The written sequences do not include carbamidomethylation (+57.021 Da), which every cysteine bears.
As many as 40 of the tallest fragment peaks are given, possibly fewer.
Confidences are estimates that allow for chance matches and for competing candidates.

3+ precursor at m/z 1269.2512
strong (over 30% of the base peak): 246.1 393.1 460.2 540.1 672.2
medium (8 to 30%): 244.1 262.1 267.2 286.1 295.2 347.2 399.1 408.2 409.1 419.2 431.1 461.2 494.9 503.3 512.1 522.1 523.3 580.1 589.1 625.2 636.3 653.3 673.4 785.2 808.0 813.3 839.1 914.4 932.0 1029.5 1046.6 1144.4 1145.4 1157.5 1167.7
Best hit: M(ox)NMFIGDILEEYNQNDWYELNKDELPDLAEK - 60%; alternatively MNM(ox)FIGDILEEYNQNDWYELNKDELPDLAEK - 35%
Protein match: Thioredoxin-like protein YdbP (ydbP, P96611)
Species: Bacillus subtilis
Measured neutral mass: 3804.732 Da
Ions assigned (first sequence): 672.2 (y6), 393.1 (b3), 540.1 (b4), 460.2 (y4), 625.2 (a5), 347.2 (y3), 1029.5 (y9), 653.3 (b5), 262.1 (b2), 785.2 (y7), 636.3 (y11^2+ or b5-NH3), 1167.7 (y19^2+), 673.4 (y6 13C), 522.1 (b4-H2O), 1046.6 (y17^2+), 932.0 (y15^2+), 1157.5 (y10), 461.2 (y4 13C), 839.1 (y14^2+), 914.4 (y8), 244.1 (b2-H2O)

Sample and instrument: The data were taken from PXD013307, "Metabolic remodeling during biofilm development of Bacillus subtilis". Sample species: Bacillus subtilis subsp. subtilis NCIB 3610 = ATCC 6051 = DSM 10. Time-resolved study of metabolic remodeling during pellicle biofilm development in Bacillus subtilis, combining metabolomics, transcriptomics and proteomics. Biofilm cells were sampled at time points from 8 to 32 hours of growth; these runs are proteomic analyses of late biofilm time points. The sample: strain: NCIB 3610; material: pellicle biofilm cells; time: 32 h. The digesting enzyme was trypsin. Fragmentation method: HCD. MS2 resolution: low (0.5 m/z tolerance).